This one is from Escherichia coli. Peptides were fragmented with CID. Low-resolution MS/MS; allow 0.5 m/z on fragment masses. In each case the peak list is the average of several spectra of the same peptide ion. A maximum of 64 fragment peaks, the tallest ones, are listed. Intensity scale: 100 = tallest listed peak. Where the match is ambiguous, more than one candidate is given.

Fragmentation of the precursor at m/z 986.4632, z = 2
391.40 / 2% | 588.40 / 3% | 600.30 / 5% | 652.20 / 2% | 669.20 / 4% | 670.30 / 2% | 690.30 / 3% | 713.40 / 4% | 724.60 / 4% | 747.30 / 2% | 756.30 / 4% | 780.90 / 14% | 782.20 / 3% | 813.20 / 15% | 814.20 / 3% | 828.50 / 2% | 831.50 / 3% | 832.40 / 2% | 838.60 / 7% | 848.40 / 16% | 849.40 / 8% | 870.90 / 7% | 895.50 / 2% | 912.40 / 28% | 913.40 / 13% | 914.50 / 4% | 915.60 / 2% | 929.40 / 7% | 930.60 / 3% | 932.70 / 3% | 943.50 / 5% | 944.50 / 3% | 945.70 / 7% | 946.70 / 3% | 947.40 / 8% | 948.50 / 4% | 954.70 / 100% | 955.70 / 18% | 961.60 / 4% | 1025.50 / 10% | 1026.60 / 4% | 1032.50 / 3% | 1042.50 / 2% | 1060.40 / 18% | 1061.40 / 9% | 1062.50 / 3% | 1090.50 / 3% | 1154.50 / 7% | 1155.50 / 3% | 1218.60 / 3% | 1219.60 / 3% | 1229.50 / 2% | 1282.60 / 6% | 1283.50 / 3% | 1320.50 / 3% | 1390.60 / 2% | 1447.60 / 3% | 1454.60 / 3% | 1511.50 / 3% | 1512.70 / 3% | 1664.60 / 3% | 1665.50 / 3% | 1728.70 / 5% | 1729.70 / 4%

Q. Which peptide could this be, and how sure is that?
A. TMDIGGDKELPYM[Oxidation]NFPK
ID confidence: firm

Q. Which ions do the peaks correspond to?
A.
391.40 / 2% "?" | 588.40 / 3% "?" | 600.30 / 5% "?" | 652.20 / 2% "y_5" | 669.20 / 4% "?" | 670.30 / 2% "?" | 690.30 / 3% "b_7" | 713.40 / 4% "?" | 724.60 / 4% "?" | 747.30 / 2% "?" | 756.30 / 4% "y_13²⁺" | 780.90 / 14% "?" | 782.20 / 3% "?" | 813.20 / 15% "y_14²⁺" | 814.20 / 3% "?" | 828.50 / 2% "?" | 831.50 / 3% "?" | 832.40 / 2% "?" | 838.60 / 7% "?" | 848.40 / 16% "?" | 849.40 / 8% "?" | 870.90 / 7% "?" | 895.50 / 2% "?" | 912.40 / 28% "y_7" | 913.40 / 13% "y_7 M+1" | 914.50 / 4% "?" | 915.60 / 2% "?" | 929.40 / 7% "b_9-H2O" | 930.60 / 3% "b_9-H2O M+1" | 932.70 / 3% "?" | 943.50 / 5% "?" | 944.50 / 3% "?" | 945.70 / 7% "?" | 946.70 / 3% "?" | 947.40 / 8% "b_9" | 948.50 / 4% "b_9 M+1" | 954.70 / 100% "?" | 955.70 / 18% "?" | 961.60 / 4% "?" | 1025.50 / 10% "y_8" | 1026.60 / 4% "y_8 M+1" | 1032.50 / 3% "a_10" | 1042.50 / 2% "b_10-H2O" | 1060.40 / 18% "b_10" | 1061.40 / 9% "b_10 M+1" | 1062.50 / 3% "?" | 1090.50 / 3% "?" | 1154.50 / 7% "y_9" | 1155.50 / 3% "y_9 M+1" | 1218.60 / 3% "?" | 1219.60 / 3% "?" | 1229.50 / 2% "?" | 1282.60 / 6% "y_10" | 1283.50 / 3% "y_10 M+1" | 1320.50 / 3% "b_12" | 1390.60 / 2% "?" | 1447.60 / 3% "?" | 1454.60 / 3% "y_12" | 1511.50 / 3% "?" | 1512.70 / 3% "?" | 1664.60 / 3% "?" | 1665.50 / 3% "?" | 1728.70 / 5% "b_15" | 1729.70 / 4% "b_15 M+1"

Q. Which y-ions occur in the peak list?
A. y5, y7, y8, y9, y10, y12, y13 and y14.

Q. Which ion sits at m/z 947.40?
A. The annotation at m/z 947.40 is b_9, which stands for the first 9 residues (TMDIGGDKE), charge 1+.

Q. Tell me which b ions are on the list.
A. b7, b9, b10, b12 and b15.